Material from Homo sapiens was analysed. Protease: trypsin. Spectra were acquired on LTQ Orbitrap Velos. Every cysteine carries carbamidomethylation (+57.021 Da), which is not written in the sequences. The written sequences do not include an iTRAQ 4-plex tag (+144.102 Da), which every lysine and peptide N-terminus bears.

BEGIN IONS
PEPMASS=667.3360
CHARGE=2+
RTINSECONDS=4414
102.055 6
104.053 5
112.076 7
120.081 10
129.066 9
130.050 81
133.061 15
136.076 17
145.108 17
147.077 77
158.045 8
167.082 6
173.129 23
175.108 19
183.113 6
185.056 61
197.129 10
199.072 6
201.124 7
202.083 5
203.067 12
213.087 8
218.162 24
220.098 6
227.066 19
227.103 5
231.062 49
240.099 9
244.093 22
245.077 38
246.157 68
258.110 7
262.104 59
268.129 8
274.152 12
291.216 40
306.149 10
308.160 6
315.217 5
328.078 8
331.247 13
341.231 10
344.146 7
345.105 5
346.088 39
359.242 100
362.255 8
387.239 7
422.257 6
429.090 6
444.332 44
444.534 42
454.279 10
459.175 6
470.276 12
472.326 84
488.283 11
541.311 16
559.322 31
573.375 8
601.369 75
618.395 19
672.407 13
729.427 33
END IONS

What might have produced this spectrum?
TLLEQLDDDQ
Estimated probability: 99%

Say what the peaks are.
ion	m/z
immonium E	102.055
y1-H2O	129.066
y1-NH3	130.050
y1	147.077
internal-DD-CO	203.067
a1	218.162
internal-DD	231.062
internal-EQ-H2O	240.099
y2-H2O	244.093
y2-NH3	245.077
b1	246.157
internal-EQ	258.110
y2	262.104
a2	331.247
b2-H2O	341.231
internal-LDD	344.146
internal-DDD	346.088
b2	359.242
a3	444.332
internal-LDDD	459.175
b3	472.326
a4	573.375
b4	601.369
b5	729.427

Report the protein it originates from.
Pre-mRNA-processing factor 40 homolog A (PRPF40A, O75400), residues 948 to 957.

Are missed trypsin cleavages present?
Zero missed sites.

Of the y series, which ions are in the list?
y1 and y2.

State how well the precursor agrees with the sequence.
Referenced to the computed m/z of 667.3338, the error is +3.3 ppm.